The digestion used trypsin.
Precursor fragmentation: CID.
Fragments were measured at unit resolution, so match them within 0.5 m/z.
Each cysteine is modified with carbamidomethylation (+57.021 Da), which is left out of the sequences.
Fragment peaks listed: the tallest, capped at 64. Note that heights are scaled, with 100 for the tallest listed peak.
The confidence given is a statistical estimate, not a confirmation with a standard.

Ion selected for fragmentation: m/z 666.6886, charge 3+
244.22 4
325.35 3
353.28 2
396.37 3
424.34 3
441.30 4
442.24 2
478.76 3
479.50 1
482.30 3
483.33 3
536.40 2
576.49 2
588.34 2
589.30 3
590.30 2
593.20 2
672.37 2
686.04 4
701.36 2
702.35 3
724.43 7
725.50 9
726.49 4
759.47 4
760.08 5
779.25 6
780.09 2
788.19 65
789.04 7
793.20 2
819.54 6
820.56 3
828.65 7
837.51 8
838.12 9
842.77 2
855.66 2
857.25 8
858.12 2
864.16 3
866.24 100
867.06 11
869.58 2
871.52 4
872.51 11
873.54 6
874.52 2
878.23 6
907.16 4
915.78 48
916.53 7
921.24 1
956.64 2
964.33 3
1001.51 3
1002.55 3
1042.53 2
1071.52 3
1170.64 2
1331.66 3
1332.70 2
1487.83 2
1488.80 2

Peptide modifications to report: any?
No modifications to list.

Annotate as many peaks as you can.
244.22 -> y2+, 396.37 -> a5+, 424.34 -> b5+, 536.40 -> y9++, 672.37 -> y6+, 686.04 -> y12++, 759.47 -> y13++, 788.19 -> y14++, 819.54 -> y7+, 820.56 -> y7+ isotope, 837.51 -> y15++, 857.25 -> y16-H2O++, 866.24 -> y16++, 878.23 -> b17++, 915.78 -> y17++, 956.64 -> y8+, 964.33 -> y18++, 1042.53 -> b11+, 1071.52 -> y9+, 1170.64 -> y10+

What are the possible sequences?
APVGVGFTVVDHFTNNVPK 0.99

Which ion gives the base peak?
For m/z 866.24, the assignment is y16++: the last 16 residues (GVGFTVVDHFTNNVPK), charge 2+.

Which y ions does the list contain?
y2, y6, y7, y8, y9, y10, y12, y13, y14, y15, y16, y17 and y18.